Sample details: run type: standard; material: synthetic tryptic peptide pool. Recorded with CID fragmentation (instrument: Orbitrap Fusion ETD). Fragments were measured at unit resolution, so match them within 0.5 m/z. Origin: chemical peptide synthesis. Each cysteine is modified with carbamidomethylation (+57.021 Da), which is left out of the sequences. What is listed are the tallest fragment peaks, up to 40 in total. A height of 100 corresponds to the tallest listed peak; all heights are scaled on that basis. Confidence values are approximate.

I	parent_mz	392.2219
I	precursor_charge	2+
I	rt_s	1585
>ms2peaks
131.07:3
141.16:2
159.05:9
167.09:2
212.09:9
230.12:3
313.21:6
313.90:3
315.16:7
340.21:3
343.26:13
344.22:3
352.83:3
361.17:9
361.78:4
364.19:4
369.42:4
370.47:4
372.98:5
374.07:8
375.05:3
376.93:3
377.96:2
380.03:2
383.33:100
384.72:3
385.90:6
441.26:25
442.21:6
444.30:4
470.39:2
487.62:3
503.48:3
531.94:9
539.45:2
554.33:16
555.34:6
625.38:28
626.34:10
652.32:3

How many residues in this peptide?
Peptide length = 8 residues.

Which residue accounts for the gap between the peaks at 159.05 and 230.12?
The residue matching the gap of 71.07 is alanine (A), residue mass 71.04.

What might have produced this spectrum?
GTAITHAL
How sure: 90%
Alternative assignments: SAALTLAH [10%]

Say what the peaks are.
340.21 (y3), 441.26 (y4), 554.33 (y5), 625.38 (y6), 313.21 (y6++), 159.05 (b2), 230.12 (b3), 343.26 (b4), 444.30 (b5), 652.32 (b7), 141.16 (b2-H2O), 212.09 (b3-H2O), 131.07 (a2), 383.33 (precursor-H2O++), 442.21 (y4 13C), 555.34 (y5 13C), 626.34 (y6 13C)

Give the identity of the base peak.
Peak m/z 383.33 -> precursor-H2O++: the whole peptide after loss of water.